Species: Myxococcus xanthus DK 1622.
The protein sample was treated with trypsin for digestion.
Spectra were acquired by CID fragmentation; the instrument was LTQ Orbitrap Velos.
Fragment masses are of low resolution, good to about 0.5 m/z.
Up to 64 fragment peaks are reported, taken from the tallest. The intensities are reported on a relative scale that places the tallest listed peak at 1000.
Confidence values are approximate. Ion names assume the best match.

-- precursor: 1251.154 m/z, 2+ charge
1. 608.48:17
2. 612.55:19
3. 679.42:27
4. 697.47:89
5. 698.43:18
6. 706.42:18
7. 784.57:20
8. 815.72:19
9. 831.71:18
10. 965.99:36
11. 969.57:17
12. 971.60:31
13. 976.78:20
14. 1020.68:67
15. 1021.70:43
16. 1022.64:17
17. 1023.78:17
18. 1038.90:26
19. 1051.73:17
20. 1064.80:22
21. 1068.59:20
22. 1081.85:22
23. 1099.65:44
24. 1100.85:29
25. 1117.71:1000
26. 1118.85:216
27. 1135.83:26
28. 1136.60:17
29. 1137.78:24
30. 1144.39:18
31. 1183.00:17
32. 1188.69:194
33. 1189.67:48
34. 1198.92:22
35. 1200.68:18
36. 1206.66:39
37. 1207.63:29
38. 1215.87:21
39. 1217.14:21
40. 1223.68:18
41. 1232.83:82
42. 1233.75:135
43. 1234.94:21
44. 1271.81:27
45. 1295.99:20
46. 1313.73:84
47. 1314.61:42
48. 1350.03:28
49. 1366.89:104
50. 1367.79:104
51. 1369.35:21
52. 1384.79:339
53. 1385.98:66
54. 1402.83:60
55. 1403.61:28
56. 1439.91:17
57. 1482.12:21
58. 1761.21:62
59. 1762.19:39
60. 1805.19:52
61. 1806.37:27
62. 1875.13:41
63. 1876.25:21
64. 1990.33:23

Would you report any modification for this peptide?
No, there is none to report.

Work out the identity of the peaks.
| m/z | ion |
|---|---|
| 679.42 | y6-H2O |
| 697.47 | y6 |
| 698.43 | y6+i |
| 1020.68 | y9 |
| 1021.70 | y9+i |
| 1117.71 | y10 |
| 1118.85 | y10+i |
| 1188.69 | y11 |
| 1189.67 | y11+i |
| 1313.73 | b12 |
| 1314.61 | b12+i |
| 1366.89 | b13-H2O |
| 1384.79 | b13 |
| 1385.98 | b13+i |
| 1402.83 | y13 |
| 1805.19 | b17 |
| 1806.37 | b17+i |
| 1875.13 | y17 |
| 1876.25 | y17+i |

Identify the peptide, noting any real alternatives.
TLLALDNPNFDVAPPPEPQVPEK
Confidence in the match: confident